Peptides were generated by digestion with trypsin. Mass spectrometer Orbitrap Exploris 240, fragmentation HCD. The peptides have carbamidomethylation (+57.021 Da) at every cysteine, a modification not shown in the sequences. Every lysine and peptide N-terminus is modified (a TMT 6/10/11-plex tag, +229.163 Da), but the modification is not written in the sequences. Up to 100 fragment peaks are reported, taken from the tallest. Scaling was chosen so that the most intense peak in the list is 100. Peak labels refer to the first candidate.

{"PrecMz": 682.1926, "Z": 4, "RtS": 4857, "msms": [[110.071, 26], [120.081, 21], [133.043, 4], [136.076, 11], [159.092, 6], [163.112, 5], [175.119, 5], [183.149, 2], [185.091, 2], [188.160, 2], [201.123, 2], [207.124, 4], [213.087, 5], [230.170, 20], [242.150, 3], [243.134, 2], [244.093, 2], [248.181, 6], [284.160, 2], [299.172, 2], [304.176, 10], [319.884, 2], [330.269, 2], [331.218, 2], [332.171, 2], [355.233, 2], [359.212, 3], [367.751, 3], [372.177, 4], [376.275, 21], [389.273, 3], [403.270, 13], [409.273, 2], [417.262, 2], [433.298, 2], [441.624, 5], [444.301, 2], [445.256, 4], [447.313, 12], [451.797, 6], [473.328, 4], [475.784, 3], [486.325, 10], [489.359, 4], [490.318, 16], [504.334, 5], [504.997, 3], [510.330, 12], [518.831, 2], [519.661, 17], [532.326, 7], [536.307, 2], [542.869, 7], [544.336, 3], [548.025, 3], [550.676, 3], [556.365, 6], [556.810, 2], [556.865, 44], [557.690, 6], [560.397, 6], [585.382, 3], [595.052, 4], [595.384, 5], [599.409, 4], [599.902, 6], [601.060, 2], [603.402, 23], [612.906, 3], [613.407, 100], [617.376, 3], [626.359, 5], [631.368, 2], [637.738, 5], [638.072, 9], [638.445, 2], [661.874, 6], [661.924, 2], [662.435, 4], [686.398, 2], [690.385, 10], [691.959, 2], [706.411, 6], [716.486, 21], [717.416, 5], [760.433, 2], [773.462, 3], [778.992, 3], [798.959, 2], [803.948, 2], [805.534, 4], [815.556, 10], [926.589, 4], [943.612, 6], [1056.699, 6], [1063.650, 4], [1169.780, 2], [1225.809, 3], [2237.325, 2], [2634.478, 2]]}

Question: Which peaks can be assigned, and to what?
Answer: 376.275 (y1+), 490.318 (y2+), 603.402 (y3+), 716.486 (y4+), 815.556 (y5+), 943.612 (y6+), 1056.699 (y7+), 1169.780 (y8+), 367.751 (b2++), 805.534 (b3+), 403.270 (b3++), 451.797 (b4++), 556.865 (b6++), 1225.809 (b7+), 613.407 (b7++), 778.992 (b10++), 519.661 (b10+++), 595.052 (b12+++), 637.738 (b13+++), 926.589 (y6-NH3+), 242.150 (internal-LQ), 332.171 (internal-PPH), 355.233 (internal-LLQ), 445.256 (internal-LPPH), 686.398 (internal-PPHLLQ), 110.071 (immonium H), 120.081 (immonium F), 230.170 (cleaved tag), 595.384 (b12+++ isotope), 638.072 (b13+++ isotope)

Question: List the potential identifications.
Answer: FKAPPILPPHLLQVILNK
Match probability: 99%